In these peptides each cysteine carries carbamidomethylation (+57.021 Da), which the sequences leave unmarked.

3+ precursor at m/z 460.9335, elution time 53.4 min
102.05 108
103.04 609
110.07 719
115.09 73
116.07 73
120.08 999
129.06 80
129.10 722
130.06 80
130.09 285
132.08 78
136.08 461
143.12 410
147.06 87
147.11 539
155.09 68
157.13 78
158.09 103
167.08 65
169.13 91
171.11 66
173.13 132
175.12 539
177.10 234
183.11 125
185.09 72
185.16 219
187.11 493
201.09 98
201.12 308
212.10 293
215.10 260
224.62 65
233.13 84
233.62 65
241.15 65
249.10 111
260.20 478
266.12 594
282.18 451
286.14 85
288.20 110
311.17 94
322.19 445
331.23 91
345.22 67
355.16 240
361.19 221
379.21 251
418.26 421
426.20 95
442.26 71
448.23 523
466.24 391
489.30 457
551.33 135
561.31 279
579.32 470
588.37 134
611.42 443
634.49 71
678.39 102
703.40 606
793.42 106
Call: HQISLVDVASALK
Estimated confidence: firm
Molecular formula: C61H105N17O19
Calculated mass: 1379.7773 Da
Error: +1.0 ppm
Share of listed intensity explained: 56%
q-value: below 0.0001
From protein: PCI domain-containing protein (PHATR_13237, B5Y433)
Position in protein: 178-190
Precursor neutral mass: 1379.779 Da
Assignments: 110.07: immonium H, 129.10: y1-H2O, 130.09: y1-NH3, 143.12: int VA-CO, 147.11: y1, 171.11: int VA, 187.11: int VD-CO, 201.12: y4-NH3++, 215.10: int VD, 224.62: b4-H2O++, 233.62: b4++, 249.10: b2-NH3, 260.20: y2, 266.12: b2, 286.14: int DVA, 331.23: y3, 361.19: b3-H2O, 379.21: b3, 418.26: y4, 442.26: int QISL, 448.23: b4-H2O, 466.24: b4, 489.30: y5, 551.33: a5, 579.32: b5, 588.37: y6, 678.39: b6, 703.40: y7, 793.42: b7

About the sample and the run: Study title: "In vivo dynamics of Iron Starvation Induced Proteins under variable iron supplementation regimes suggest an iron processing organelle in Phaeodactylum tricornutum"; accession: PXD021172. The sample is from Phaeodactylum tricornutum. Sample details: material: cells. The proteins underwent trypsin digestion. Spectra from Q Exactive Plus.